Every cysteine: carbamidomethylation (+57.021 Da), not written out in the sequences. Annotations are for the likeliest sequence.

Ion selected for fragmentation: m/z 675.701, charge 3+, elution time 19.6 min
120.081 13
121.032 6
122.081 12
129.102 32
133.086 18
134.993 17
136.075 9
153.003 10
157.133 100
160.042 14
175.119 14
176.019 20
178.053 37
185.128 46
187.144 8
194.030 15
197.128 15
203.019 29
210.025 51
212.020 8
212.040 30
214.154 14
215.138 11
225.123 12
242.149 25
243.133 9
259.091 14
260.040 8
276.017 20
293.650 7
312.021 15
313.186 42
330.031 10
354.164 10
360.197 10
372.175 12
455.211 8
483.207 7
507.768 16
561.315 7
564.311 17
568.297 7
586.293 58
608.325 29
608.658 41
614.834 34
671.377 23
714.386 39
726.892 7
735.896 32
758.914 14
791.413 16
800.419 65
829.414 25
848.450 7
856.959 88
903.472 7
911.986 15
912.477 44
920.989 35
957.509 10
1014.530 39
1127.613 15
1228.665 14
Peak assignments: 175.119: y1, 360.197: y3, 586.293: y5, 293.650: y5^2, 714.386: y6, 829.414: y7, 957.509: y8, 1014.530: y9, 507.768: y9^2, 1127.613: y10, 564.311: y10^2, 1228.665: y11, 614.834: y11^2, 671.377: y12^2, 735.896: y13^2, 800.419: y14^2, 856.959: y15^2, 920.989: y16^2, 185.128: b2, 313.186: b3, 726.892: y13-18^2, 791.413: y14-18^2, 848.450: y15-17^2, 911.986: y16-18^2, 912.477: y16-17^2, 157.133: a2, 187.144: LT-28 internal, 197.128: LT-18 internal, 214.154: LQ-28 internal, 215.138: LT internal, 225.123: LE-18 internal, 242.149: LQ internal, 243.133: LE internal, 259.091: EE internal, 354.164: LEE-18 internal, 372.175: LEE internal
Potential peptides: {"ALQLEELTLGKDKPENAR": 0.99}
PTMs: none | Calculated monoisotopic mass: 2024.0902 Da | Share of listed intensity explained: 66% | Backbone bonds with an ion: 14 of 17 | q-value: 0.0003 | From protein: Nephrocystin-3 (Nphp3, Q7TNH6) | Protein positions: 1072-1089 | Neutral mass: 2024.081 Da | Order taken from the database: A1-L2, P14-E15, N16-A17

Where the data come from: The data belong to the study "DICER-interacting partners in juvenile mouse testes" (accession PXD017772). Sampled organism(s): Mus musculus. Sample details: material: testis lysate; time: 17-18 days postpartum; treatment: anti-DICER immunoprecipitation; extract: immunoprecipitate, on-bead trypsin digest. Cleavage enzyme: trypsin. Precursors were fragmented using HCD; instrument: Q Exactive HF-X.